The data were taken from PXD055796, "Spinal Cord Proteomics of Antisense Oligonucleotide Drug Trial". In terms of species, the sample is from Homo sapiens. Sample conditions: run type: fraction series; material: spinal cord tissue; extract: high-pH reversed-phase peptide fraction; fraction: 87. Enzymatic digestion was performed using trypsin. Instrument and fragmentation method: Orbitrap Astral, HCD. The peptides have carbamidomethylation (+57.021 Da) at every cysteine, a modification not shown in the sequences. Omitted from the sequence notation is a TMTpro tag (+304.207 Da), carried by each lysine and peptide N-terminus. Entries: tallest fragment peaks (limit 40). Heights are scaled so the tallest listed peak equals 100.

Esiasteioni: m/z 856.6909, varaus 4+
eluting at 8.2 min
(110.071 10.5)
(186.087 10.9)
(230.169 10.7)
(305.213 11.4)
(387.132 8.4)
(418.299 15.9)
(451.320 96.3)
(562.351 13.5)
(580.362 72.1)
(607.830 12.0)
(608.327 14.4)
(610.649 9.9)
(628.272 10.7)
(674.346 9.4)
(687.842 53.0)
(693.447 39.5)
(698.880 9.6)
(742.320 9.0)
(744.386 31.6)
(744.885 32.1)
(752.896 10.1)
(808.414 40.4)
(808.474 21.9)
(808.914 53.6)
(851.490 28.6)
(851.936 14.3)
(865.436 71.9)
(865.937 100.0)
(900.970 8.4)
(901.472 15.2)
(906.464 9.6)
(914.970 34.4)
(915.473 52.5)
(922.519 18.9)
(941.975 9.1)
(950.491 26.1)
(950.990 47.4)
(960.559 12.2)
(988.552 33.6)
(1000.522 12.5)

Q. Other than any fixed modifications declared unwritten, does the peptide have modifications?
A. No, nothing to report.

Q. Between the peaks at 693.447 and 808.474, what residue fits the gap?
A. Spacing 115.027 -> aspartate (D), residue mass 115.027.

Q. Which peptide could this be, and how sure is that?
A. LFATNHPECLQNVAVSSGSGQNDLEK [99%]

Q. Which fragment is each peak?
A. 110.071 = Imm-H | 186.087 = internal GQ | 305.213 = tag ion | 387.132 = internal PEC | 418.299 = b1 | 451.320 = y1 | 562.351 = y2-H2O | 580.362 = y2 | 607.830 = b8²⁺ | 608.327 = b8²⁺ iso1 | 628.272 = internal PECLQ | 687.842 = b9²⁺ | 693.447 = y3 | 742.320 = internal PECLQN | 744.386 = b10²⁺ | 744.885 = b10²⁺ iso1 | 808.414 = b11²⁺ | 808.474 = y4 | 808.914 = b11²⁺ iso1 | 851.490 = b5 | 865.436 = b12²⁺ | 865.937 = b12²⁺ iso1 | 906.464 = b13-NH3²⁺ | 914.970 = b13²⁺ | 915.473 = b13²⁺ iso1 | 922.519 = y5 | 941.975 = b14-NH3²⁺ | 950.491 = b14²⁺ | 950.990 = b14²⁺ iso1 | 960.559 = a6 | 988.552 = b6